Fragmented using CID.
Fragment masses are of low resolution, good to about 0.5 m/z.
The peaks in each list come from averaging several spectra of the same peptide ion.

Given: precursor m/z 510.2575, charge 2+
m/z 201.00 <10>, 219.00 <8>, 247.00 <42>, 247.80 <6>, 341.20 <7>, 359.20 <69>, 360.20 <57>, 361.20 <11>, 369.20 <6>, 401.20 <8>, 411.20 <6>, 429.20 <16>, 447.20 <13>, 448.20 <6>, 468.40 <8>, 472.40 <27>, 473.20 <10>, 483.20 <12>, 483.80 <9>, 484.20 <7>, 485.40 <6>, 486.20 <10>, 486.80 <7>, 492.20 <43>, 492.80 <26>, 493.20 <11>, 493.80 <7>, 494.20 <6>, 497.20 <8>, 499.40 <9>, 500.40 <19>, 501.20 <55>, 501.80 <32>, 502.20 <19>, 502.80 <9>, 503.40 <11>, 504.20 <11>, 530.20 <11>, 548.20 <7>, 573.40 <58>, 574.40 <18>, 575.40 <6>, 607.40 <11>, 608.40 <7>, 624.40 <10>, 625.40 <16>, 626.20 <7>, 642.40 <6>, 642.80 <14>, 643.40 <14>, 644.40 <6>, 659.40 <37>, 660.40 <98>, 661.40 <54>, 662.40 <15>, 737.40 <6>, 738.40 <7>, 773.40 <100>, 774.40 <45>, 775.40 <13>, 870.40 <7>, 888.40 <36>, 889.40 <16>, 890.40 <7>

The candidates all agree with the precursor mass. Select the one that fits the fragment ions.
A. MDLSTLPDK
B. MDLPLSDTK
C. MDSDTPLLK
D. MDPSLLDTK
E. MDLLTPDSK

A. Matches among the b and y ions: 11 for A, 6 for B, 3 for C, 4 for D and 7 for E.

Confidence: 99%
Ion assignments:
359.20 y3+
472.40 y4+
573.40 y5+
660.40 y6+
773.40 y7+
888.40 y8+
247.00 b2+
447.20 b4+
548.20 b5+
341.20 y3-H2O+
642.40 y6-H2O+
870.40 y8-H2O+
429.20 b4-H2O+
530.20 b5-H2O+
643.40 y6-NH3+ or b6-H2O+
501.20 precursor-H2O++
473.20 y4+ 13C
574.40 y5+ 13C
774.40 y7+ 13C
889.40 y8+ 13C